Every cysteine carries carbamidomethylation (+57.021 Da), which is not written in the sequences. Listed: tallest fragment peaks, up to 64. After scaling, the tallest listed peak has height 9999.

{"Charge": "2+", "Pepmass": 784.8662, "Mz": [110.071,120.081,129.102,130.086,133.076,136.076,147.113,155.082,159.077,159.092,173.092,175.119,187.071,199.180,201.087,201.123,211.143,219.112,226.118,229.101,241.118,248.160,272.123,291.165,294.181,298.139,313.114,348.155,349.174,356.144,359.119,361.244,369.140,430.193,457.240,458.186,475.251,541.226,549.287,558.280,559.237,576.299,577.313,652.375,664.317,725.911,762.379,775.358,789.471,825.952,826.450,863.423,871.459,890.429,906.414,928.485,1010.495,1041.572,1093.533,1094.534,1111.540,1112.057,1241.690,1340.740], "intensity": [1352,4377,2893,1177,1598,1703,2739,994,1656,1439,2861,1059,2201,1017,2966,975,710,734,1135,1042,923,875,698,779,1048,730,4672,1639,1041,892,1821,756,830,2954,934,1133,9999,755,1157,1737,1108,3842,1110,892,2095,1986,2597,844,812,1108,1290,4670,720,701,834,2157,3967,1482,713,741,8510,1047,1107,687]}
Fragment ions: 120.081: Imm-F; 129.102: y1-H2O; 130.086: y1-NH3; 147.113: y1; 159.077: a2; 159.092: Imm-W; 187.071: b2; 201.123: internal-VT; 272.123: internal-S(+27.99)GV; 291.165: y3; 359.119: b4; 430.193: a5; 457.240: y5-H2O; 458.186: b5; 475.251: y5; 541.226: b6-H2O; 559.237: b6; 576.299: y6; 762.379: y7; 863.423: y8; 1010.495: y9; 1093.533: y10-H2O; 1094.534: y10-H2O M+1; 1111.540: y10
Peptide candidates: {"DAS(+27.99)GVTFTWTPSSGK": "moderate"}

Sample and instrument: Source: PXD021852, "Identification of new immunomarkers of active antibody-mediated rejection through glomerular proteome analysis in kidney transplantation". Taxon: Homo sapiens. Fifty glomerular sections laser-microdissected from FFPE biopsies; formalin cross-link reversal, short SDS-PAGE, in-gel trypsin digestion; nanoLC C18 50 cm, 55 min gradient, Orbitrap Fusion Lumos positive DDA HCD; Mascot search, label-free XIC quantification. Conditions of this sample: material: laser-microdissected glomeruli from FFPE kidney allograft biopsy. Digest: trypsin. Source instrument: Orbitrap Fusion Lumos.